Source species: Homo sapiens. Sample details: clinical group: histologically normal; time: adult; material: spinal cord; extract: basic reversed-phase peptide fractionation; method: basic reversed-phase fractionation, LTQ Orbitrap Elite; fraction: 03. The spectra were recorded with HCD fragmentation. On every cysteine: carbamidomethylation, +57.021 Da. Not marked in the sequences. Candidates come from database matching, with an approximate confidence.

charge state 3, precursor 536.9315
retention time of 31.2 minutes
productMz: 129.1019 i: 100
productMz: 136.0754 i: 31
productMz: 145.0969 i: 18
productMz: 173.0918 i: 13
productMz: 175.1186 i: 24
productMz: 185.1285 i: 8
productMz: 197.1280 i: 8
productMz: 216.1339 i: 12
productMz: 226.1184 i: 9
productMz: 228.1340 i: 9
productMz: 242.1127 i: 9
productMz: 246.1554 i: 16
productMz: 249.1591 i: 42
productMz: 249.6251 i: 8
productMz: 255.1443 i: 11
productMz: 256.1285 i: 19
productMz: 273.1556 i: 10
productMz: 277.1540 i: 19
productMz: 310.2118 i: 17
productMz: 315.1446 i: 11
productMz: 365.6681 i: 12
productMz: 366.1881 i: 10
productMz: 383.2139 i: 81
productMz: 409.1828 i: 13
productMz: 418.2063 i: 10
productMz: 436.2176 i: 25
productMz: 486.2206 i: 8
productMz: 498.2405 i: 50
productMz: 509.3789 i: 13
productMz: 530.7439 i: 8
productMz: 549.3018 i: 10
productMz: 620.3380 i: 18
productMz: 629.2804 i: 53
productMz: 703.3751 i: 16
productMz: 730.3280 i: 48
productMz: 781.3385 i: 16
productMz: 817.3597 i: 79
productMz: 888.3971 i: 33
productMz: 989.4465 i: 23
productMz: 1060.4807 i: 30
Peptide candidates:
* GSKYLATASTMDHAR	0.99
Mods: none
Molecular formula: C67H109N21O23S
Theoretical neutral mass: 1607.7726 Da
Mass error: +0.1 ppm
From protein: Myelin basic protein (MBP, P02686)
Order taken from the database: G1-K3
Labelled peaks:
productMz: 129.1019 i: 100 ann: unknown
productMz: 136.0754 i: 31 ann: Y immonium
productMz: 145.0969 i: 18 ann: int. AT-CO
productMz: 173.0918 i: 13 ann: int. AT
productMz: 175.1186 i: 24 ann: y1
productMz: 185.1285 i: 8 ann: int. LA
productMz: 197.1280 i: 8 ann: unknown
productMz: 216.1339 i: 12 ann: int. SK
productMz: 226.1184 i: 9 ann: unknown
productMz: 228.1340 i: 9 ann: unknown
productMz: 242.1127 i: 9 ann: unknown
productMz: 246.1554 i: 16 ann: y2
productMz: 249.1591 i: 42 ann: int. YL-CO
productMz: 249.6251 i: 8 ann: y4²⁺
productMz: 255.1443 i: 11 ann: b3-H2O
productMz: 256.1285 i: 19 ann: b3-NH3
productMz: 273.1556 i: 10 ann: b3
productMz: 277.1540 i: 19 ann: int. YL
productMz: 310.2118 i: 17 ann: unknown
productMz: 315.1446 i: 11 ann: y5²⁺
productMz: 365.6681 i: 12 ann: y6²⁺
productMz: 366.1881 i: 10 ann: y3-NH3
productMz: 383.2139 i: 81 ann: y3
productMz: 409.1828 i: 13 ann: y7²⁺
productMz: 418.2063 i: 10 ann: b4-H2O
productMz: 436.2176 i: 25 ann: b4
productMz: 486.2206 i: 8 ann: y9-H2O²⁺
productMz: 498.2405 i: 50 ann: y4
productMz: 509.3789 i: 13 ann: unknown
productMz: 530.7439 i: 8 ann: y10²⁺
productMz: 549.3018 i: 10 ann: b5
productMz: 620.3380 i: 18 ann: b6
productMz: 629.2804 i: 53 ann: y5
productMz: 703.3751 i: 16 ann: b7-H2O
productMz: 730.3280 i: 48 ann: y6
productMz: 781.3385 i: 16 ann: unknown
productMz: 817.3597 i: 79 ann: y7
productMz: 888.3971 i: 33 ann: y8
productMz: 989.4465 i: 23 ann: y9
productMz: 1060.4807 i: 30 ann: y10